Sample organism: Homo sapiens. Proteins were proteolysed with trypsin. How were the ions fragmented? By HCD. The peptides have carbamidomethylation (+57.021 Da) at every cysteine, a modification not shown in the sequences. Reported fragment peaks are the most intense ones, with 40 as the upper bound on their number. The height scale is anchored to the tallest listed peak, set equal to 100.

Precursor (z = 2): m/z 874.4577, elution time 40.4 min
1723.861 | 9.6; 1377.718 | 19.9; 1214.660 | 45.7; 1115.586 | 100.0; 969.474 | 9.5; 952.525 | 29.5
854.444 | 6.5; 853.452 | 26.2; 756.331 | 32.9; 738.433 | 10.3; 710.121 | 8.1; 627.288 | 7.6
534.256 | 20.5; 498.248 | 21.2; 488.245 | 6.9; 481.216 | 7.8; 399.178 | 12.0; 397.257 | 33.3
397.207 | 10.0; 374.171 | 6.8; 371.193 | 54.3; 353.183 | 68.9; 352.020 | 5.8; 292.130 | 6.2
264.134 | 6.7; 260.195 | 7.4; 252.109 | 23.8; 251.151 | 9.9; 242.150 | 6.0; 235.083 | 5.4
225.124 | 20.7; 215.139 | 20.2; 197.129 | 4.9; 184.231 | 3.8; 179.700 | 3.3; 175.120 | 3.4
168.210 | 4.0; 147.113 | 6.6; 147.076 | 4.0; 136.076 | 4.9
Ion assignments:
immonium Y 136.076
y1 147.113
a2 215.139
b2-H2O 225.124
int. LQ 242.150
int. IH 251.151
y2 260.195
int. QY-CO 264.134
int. QY 292.130
b3-H2O 353.183
b3 371.193
y3 397.257
b4 534.256
y6 738.433
y7 853.452
y8 952.525
y9 1115.586
y10 1214.660
y11 1377.718
Rank 1: ELQYVYVDNNIHLK [secure]
Formula: C80H122N20O24
Theoretical neutral mass: 1746.8941 Da
Mass error: +3.9 ppm
Matched intensity: 72%
Bonds covered: 9 of 13
Source protein: Leucine-rich repeat-containing protein 28 (LRRC28, Q86X40)
Protein positions: 204-217
Precursor neutral mass: 1746.901 Da
Order not shown by the fragments: E1-Q3, N9-I11